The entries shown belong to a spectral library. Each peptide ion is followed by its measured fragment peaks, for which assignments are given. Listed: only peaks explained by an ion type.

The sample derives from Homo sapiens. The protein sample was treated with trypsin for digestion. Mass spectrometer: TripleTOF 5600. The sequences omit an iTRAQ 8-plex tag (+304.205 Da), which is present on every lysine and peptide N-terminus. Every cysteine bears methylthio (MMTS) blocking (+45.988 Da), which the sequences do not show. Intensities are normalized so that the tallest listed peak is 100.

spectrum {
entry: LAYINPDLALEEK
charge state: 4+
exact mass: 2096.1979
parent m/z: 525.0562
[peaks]
• 136.08 ... 42.2 "immonium Y"
• 213.09 ... 66.1 "int. PD"
• 243.14 ... 12.0 "int. LE"
• 305.21 ... 17.5 "tag ion"
• 326.17 ... 30.0 "int. PDL"
• 390.30 ... 15.0 "a1"
• 397.20 ... 15.2 "int. PDLA"
• 418.30 ... 94.0 "b1"
• 451.31 ... 72.2 "y1"
• 461.34 ... 15.0 "a2"
• 489.33 ... 100.0 "b2"
• 562.36 ... 15.0 "y2-H2O"
• 580.36 ... 42.0 "y2"
• 609.84 ... 9.0 "y8^2"
• 624.41 ... 28.1 "a3"
• 652.40 ... 78.1 "b3"
• 709.40 ... 22.6 "y3"
• 765.48 ... 24.0 "b4"
• 822.50 ... 7.9 "y4"
• 875.53 ... 6.0 "y5-H2O"
• 893.54 ... 6.0 "y5"
• 1091.59 ... 15.0 "b7"
}
Probability correct: 0.99

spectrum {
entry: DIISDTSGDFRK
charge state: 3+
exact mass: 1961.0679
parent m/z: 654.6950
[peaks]
• 201.12 ... 11.3 "int. IS"
• 304.18 ... 7.0 "int. FR"
• 305.21 ... 6.1 "tag ion"
• 420.24 ... 100.0 "b1"
• 451.31 ... 15.2 "y1"
• 505.33 ... 7.9 "a2"
• 533.32 ... 32.2 "b2"
• 618.41 ... 3.5 "a3"
• 646.40 ... 14.8 "b3"
• 737.46 ... 3.2 "y3-NH3"
• 754.49 ... 59.7 "y3"
• 848.46 ... 16.4 "b5"
• 926.54 ... 2.7 "y5"
• 1013.57 ... 2.9 "y6"
• 1114.62 ... 15.4 "y7"
• 1208.59 ... 14.2 "b9"
• 1316.67 ... 10.7 "y9"
• 1429.76 ... 6.6 "y10"
• 1542.84 ... 6.4 "y11"
• 1962.08 ... 53.1 "precursor"
}
Probability correct: 0.99